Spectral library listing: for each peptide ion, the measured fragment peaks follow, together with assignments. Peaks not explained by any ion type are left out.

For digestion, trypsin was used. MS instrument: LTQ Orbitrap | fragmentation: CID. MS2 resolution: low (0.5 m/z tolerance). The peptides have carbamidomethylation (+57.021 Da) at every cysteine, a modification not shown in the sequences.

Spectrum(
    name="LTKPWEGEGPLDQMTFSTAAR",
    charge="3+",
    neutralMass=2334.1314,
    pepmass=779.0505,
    peak_mz=[418.28, 505.33, 506.33, 626.46, 652.55, 662.71, 738.42, 753.47, 754.57, 884.45, 916.30, 941.59, 950.62, 997.34, 1012.57, 1061.41, 1240.61],
    RelativeIntensity=[14, 37, 14, 16, 46, 26, 9, 90, 43, 38, 14, 13, 9, 100, 23, 17, 10],
    assignment=["y(4)", "y(5)", "y(5) isotope", "b(5)", "y(6)", "b(12)++", "b(6)-NH3", "y(7)", "y(7) isotope", "y(8)", "b(16)++", "b(8)", "b(17)-H2O++", "y(18)++", "y(9)", "y(19)++", "y(11)"]
)
How sure: 99%